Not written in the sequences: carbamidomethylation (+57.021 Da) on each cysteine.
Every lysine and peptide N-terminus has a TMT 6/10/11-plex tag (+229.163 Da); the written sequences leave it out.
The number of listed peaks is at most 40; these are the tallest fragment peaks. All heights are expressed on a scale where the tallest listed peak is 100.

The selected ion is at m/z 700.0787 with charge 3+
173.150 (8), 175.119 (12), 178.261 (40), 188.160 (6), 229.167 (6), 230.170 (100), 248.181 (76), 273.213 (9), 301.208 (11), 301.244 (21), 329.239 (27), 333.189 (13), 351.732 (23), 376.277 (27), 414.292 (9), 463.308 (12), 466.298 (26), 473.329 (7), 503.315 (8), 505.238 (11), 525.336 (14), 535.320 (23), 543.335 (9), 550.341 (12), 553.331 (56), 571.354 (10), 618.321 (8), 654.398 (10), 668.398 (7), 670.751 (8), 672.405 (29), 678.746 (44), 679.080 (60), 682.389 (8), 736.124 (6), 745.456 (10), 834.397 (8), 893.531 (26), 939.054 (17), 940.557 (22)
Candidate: ALEASM(ox)KPFVSSK [high]
Elemental formula: C86[13C]12H163N18[15N]3O26S; Error: +1.4 ppm; Bonds covered: 7 of 12; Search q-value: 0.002; Source protein: Enoyl-[acyl-carrier-protein] reductase, mitochondrial (Mecr, G3H1X7); Measured neutral mass: 2097.214 Da; Residues whose order the peaks leave open: A4-K7, P8-V10
Ions assigned:
173.150 8 ?
175.119 12 ?
178.261 40 ?
188.160 6 ?
229.167 6 ?
230.170 100 cleaved tag
248.181 76 ?
273.213 9 a(1)
301.208 11 b(1)
301.244 21 ?
329.239 27 ?
333.189 13 ?
351.732 23 ?
376.277 27 y(1)
414.292 9 b(2)
463.308 12 y(2)
466.298 26 ?
473.329 7 ?
503.315 8 ?
505.238 11 ?
525.336 14 ?
535.320 23 ?
543.335 9 b(3)
550.341 12 y(3)
553.331 56 ?
571.354 10 ?
618.321 8 ?
654.398 10 ?
668.398 7 ?
670.751 8 ?
672.405 29 ?
678.746 44 parent-CH4SO+++
679.080 60 parent-CH4SO+++ isotope
682.389 8 ?
736.124 6 ?
745.456 10 ?
834.397 8 ?
893.531 26 y(6)
939.054 17 ?
940.557 22 ?

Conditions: Sample origin: Cricetulus griseus. Experimental condition: tmt channels: CHO-K1-IgG cells, CHL-YN-IgG cells, lung tissue (triplicates); fraction: 24. The digest was prepared with trypsin. Spectra from Orbitrap Fusion Lumos, fragmentation method HCD.